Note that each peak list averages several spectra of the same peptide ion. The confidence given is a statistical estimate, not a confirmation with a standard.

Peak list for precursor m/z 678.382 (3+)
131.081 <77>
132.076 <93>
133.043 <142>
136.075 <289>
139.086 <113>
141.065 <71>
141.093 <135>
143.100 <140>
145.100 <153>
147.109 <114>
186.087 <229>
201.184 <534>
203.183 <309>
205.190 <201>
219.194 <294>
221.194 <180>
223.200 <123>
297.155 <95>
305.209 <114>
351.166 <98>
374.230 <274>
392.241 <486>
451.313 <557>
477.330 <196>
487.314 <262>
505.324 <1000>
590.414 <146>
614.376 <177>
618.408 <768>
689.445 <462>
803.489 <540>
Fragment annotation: 451.313 (y1+), 614.376 (y2+), 392.241 (b1+), 505.324 (b2+), 618.408 (b3+), 689.445 (b4+), 803.489 (b5+), 487.314 (b2-H2O+), 477.330 (a2+), 590.414 (a3+), 186.087 (int AN), 133.043 (imm. C(cam)), 136.075 (imm. Y), 305.209 (whole tag)
Best hit: [iTRAQ8plex]-SLIANLSAANC[Carbamidomethyl]YK[iTRAQ8plex] (very high)
Theoretical neutral mass: 2032.1237 Da | Bonds covered: 7 of 12 | Stretches of unproven order: L6-C11

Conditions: The sample material stems from Arabidopsis thaliana. Fragmentation was carried out by HCD.